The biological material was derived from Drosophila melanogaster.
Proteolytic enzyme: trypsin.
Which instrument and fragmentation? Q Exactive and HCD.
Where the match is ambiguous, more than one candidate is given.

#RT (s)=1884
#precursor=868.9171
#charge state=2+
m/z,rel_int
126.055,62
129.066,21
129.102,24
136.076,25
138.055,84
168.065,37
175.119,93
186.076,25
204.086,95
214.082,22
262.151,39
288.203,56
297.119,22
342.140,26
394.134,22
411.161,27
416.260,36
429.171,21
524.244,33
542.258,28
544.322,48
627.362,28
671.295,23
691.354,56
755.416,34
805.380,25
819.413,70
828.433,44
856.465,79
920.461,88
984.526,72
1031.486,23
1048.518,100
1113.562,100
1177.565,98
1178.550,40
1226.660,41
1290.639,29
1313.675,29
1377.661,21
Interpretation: AGSGSSLEQTQM(+15.99)QQLR (prob. 99%)
Modified residues: oxidation on M12 | Molecular formula: C68H117N23O28S | Mass error: +2.1 ppm | Explained intensity: 61% | Bonds covered: 11 of 15 | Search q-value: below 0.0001 | Measured neutral mass: 1735.820 Da | Residues whose order the peaks leave open: A1-G2, S3-S6
Labelled peaks:
1113.562,y9-CH4SO
1048.518,y8
1177.565,y9
175.119,y1
920.461,y7
856.465,y7-CH4SO
984.526,y8-CH4SO
819.413,y6
288.203,y2
691.354,y5
544.322,y4
416.260,y3
755.416,y6-CH4SO
1313.675,y11-CH4SO
1290.639,y10
542.258,b7-H2O
342.140,b5-H2O
1031.486,y8-NH3
671.295,b8-H2O
129.066,b2
429.171,b6-H2O